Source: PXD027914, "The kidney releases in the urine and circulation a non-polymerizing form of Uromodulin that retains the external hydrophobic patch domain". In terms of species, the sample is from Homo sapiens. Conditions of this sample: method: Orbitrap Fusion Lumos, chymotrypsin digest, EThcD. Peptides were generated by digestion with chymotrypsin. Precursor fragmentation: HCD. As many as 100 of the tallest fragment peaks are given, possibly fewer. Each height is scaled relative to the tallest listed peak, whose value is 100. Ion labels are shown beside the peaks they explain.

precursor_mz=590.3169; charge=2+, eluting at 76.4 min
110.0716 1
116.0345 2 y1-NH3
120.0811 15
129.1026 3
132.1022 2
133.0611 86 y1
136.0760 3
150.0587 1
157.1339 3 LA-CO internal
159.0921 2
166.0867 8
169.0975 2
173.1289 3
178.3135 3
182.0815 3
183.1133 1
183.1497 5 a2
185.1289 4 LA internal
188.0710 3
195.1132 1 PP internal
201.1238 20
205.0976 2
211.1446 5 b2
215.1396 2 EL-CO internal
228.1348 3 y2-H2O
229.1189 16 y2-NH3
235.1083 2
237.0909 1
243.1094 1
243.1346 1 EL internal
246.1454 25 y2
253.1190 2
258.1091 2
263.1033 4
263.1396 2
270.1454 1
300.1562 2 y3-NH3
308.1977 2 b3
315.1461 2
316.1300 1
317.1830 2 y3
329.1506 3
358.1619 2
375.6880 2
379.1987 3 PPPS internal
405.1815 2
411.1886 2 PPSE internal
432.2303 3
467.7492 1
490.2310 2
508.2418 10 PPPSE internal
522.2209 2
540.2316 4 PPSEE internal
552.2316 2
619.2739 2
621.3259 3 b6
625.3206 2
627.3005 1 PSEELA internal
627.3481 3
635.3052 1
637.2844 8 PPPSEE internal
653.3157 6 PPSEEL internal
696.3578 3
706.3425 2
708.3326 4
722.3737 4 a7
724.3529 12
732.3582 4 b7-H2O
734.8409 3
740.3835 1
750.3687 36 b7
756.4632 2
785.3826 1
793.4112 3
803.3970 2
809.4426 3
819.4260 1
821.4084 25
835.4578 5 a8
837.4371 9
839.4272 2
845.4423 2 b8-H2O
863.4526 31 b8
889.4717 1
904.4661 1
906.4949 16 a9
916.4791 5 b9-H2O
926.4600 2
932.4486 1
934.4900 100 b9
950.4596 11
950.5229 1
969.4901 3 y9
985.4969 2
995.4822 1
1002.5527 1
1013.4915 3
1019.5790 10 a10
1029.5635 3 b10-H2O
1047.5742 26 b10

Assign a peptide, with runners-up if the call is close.
LPPPSEELALN
Chance of being right: 0.98